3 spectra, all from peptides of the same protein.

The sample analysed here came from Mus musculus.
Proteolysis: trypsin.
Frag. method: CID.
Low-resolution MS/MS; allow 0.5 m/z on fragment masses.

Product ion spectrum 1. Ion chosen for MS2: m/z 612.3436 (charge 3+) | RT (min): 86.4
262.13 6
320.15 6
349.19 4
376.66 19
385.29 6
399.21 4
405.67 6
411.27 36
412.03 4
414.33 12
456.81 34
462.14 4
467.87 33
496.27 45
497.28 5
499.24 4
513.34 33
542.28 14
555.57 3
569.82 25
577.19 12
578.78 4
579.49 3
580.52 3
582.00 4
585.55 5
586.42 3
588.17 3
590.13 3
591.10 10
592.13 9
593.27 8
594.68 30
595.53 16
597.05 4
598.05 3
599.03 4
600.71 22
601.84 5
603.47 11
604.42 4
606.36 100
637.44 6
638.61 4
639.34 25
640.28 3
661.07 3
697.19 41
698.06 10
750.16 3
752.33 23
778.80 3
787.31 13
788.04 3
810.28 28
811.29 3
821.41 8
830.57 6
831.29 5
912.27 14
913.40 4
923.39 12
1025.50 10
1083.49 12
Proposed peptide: [TMT6plex]-ALPQIC[Carbamidomethyl]LLSNPHSR, probability 99%
Explained peaks: 262.13 -> y2; 399.21 -> y3; 496.27 -> y4; 697.19 -> y6; 349.19 -> y6(2+); 810.28 -> y7; 405.67 -> y7(2+); 923.39 -> y8; 462.14 -> y8(2+); 1083.49 -> y9; 542.28 -> y9(2+); 414.33 -> b2; 639.34 -> b4; 752.33 -> b5; 376.66 -> b5(2+); 456.81 -> b6(2+); 1025.50 -> b7; 513.34 -> b7(2+); 569.82 -> b8(2+); 787.31 -> b12(2+); 606.36 -> precursor-H2O(3+); 497.28 -> y4 isotope; 640.28 -> b4 isotope; 698.06 -> y6 isotope; 811.29 -> y7 isotope

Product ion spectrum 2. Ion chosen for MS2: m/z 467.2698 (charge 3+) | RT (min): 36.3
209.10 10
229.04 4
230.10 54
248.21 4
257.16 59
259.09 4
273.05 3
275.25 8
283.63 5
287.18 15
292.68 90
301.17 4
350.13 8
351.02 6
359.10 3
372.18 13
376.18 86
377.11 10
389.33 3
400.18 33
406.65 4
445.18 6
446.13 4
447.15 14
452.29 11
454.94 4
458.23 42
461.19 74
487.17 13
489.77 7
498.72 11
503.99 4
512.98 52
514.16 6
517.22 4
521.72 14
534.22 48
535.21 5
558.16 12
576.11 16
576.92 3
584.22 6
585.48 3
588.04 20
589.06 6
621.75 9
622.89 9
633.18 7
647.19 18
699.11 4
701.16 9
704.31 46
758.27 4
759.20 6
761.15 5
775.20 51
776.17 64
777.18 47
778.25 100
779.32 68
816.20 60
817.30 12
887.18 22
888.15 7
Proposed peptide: [TMT6plex]-EGTALDAHK[TMT6plex], probability 99%
Explained peaks: 376.18 -> y1; 257.16 -> y2(2+); 584.22 -> y3; 292.68 -> y3(2+); 699.11 -> y4; 350.13 -> y4(2+); 406.65 -> y5(2+); 588.04 -> b4; 701.16 -> b5; 816.20 -> b6; 887.18 -> b7; 512.98 -> y2 or b8(2+); 461.19 -> precursor-H2O(3+); 377.11 -> y1 isotope; 589.06 -> b4 isotope; 817.30 -> b6 isotope; 888.15 -> b7 isotope

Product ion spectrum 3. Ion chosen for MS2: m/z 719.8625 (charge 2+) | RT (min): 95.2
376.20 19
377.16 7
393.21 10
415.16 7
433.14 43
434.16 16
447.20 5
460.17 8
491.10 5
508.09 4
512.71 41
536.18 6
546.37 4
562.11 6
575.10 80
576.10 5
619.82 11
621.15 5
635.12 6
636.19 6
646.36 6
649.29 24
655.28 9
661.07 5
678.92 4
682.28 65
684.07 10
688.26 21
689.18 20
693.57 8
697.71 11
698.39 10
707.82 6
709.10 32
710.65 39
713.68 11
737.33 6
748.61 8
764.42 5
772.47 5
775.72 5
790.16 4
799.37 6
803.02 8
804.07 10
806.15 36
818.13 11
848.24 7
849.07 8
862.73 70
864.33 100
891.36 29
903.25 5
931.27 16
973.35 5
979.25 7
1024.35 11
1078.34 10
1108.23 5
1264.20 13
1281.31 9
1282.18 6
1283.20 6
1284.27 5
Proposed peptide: [TMT6plex]-TEDGWIFGER, probability 98%
Explained peaks: 508.09 -> y4; 621.15 -> y5; 864.33 -> y7; 433.14 -> y7(2+); 979.25 -> y8; 1108.23 -> y9; 460.17 -> b2; 575.10 -> b3; 818.13 -> b5; 931.27 -> b6; 1078.34 -> b7; 1264.20 -> b9; 491.10 -> y4-NH3; 710.65 -> precursor-H2O(2+); 576.10 -> b3 isotope

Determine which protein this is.
Ephexin-1 (Ngef, Q8CHT1).

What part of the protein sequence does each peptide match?
ALPQICLLSNPHSR (235-248), EGTALDAHK (437-445), TEDGWIFGER (645-654).

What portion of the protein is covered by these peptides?
The covered part amounts to 33 of 710 residues (5%).